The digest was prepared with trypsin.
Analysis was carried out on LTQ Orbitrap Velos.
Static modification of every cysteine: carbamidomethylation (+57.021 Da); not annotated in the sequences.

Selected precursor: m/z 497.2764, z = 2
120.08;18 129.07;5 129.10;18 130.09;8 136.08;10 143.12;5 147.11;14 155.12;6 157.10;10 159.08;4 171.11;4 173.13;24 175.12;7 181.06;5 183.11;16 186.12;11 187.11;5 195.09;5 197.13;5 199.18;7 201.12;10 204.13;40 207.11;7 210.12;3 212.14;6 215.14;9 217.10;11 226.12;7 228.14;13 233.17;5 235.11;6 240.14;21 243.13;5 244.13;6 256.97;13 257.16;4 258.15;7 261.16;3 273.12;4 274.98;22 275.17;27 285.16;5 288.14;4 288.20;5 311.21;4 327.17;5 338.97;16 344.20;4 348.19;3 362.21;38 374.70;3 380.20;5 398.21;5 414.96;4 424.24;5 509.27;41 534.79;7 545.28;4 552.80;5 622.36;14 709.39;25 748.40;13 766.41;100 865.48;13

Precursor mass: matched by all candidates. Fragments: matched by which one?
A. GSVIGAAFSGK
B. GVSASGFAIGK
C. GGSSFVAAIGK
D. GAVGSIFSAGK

Option D: GAVGSIFSAGK. Ion types: b and y; matched: 4 for A, 4 for B, 2 for C and 12 for D.

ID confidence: 99%
What each peak is: 766.41 (y8) | 509.27 (y5) | 204.13 (y2) | 362.21 (y4) | 275.17 (y3) | 709.39 (y7) | 173.13 (SI-28 internal) | 120.08 (immonium F) | 129.10 (y1-18) | 183.11 (SI-18 internal) | 147.11 (y1) | 622.36 (y6) | 865.48 (y9) | 748.40 (y8-18) | 228.14 (b3) | 186.12 (y2-18) | 217.10 (FS-18 internal) | 157.10 (VG internal) | 201.12 (SI internal) | 130.09 (y1-17) | 258.15 (y3-17) | 226.12 (VGS-18 internal) | 207.11 (FS-28 internal) | 244.13 (VGS internal) | 235.11 (FS internal) | 143.12 (AV-28 internal) | 187.11 (y2-17) | 129.07 (b2) | 285.16 (b4) | 424.24 (y9-18^2) | 233.17 (IF-28 internal) | 257.16 (y3-18) | 171.11 (AV internal) | 159.08 (SA internal) | 344.20 (y4-18) | 210.12 (b3-18) | 374.70 (y8-18^2) | 261.16 (IF internal) | 348.19 (SIF internal)